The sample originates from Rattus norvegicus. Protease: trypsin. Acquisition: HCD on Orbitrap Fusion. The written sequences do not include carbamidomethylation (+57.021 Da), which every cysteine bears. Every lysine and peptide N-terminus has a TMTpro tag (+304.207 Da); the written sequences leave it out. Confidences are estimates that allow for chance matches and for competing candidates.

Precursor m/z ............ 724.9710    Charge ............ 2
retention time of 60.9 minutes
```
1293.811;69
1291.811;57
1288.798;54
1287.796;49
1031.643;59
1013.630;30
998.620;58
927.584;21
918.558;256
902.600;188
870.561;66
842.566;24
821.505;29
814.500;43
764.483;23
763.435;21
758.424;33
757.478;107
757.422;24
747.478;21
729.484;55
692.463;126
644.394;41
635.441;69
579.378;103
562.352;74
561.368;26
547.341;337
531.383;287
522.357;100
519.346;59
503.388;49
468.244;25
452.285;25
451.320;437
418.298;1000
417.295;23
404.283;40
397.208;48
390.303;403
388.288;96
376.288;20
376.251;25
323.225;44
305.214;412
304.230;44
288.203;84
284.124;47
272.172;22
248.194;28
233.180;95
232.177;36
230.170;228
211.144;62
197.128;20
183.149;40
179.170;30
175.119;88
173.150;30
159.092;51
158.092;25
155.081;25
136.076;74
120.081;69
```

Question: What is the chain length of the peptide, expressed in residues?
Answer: Its length is 7 residues.

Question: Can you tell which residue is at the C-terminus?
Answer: Lysine, written K.

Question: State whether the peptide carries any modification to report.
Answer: Nope.

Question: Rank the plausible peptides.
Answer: LEPLLQK (confidence 99%)

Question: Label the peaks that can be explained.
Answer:
183.149  internal-PL-CO
211.144  internal-PL
305.214  tag ion
390.303  a1
418.298  b1
451.320  y1
452.285  internal-PLLQ
519.346  a2
547.341  b2
561.368  y2-H2O
562.352  y2-NH3
579.378  y2
644.394  b3
692.463  y3
729.484  a4
757.478  b4
842.566  a5
870.561  b5
902.600  y5
998.620  b6
1013.630  y6-H2O
1031.643  y6